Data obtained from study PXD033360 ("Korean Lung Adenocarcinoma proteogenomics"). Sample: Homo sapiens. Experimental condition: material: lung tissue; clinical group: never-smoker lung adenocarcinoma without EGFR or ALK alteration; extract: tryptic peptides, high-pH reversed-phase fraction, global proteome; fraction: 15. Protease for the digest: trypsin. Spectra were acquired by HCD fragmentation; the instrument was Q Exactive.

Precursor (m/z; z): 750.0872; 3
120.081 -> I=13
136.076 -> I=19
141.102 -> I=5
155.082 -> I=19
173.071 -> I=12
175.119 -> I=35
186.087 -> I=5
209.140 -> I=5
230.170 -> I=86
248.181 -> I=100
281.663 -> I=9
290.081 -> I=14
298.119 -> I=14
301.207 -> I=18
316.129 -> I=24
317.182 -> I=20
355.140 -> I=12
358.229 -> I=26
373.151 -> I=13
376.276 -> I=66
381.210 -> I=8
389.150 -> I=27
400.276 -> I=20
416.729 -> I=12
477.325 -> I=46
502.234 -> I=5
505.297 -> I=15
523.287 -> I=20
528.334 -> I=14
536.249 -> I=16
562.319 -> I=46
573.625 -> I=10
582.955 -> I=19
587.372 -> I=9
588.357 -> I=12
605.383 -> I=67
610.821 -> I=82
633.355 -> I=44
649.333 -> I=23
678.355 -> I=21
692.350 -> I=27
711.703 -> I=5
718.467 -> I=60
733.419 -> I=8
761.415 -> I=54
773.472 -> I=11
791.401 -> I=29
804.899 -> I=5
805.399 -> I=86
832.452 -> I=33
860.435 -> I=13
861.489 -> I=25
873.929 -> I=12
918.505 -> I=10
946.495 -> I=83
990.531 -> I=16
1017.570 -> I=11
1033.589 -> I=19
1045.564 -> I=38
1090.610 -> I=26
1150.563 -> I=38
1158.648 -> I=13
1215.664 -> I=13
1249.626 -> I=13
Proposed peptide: (+229.16)-QFGAQANVIGPW(+31.99)IQTK(+229.16)
ID confidence: good, 90%
Elemental formula: C97[13C]8H164N24[15N]2O28; Theoretical neutral mass: 2247.2417 Da; Error: -0.9 ppm; Share of listed intensity explained: 51%; Protein: Alpha-actinin-1 (ACTN1, P12814); Residues: 634-649; Neutral mass: 2247.240 Da
Explained peaks:
120.081 → imm. F
155.082 → GP internal
186.087 → AN internal
230.170 → cleaved tag
316.129 → PW(+31.99) internal
358.229 → b1
373.151 → GPW(+31.99) internal
376.276 → y1
477.325 → y2
505.297 → b2
562.319 → b3
587.372 → y3-H2O
588.357 → y3-NH3
605.383 → y3
633.355 → b4
718.467 → y4
733.419 → a5
761.415 → b5
832.452 → b6
918.505 → a7
946.495 → b7
1017.570 → a8
1033.589 → y6
1045.564 → b8
1090.610 → y7
1158.648 → b9
1215.664 → b10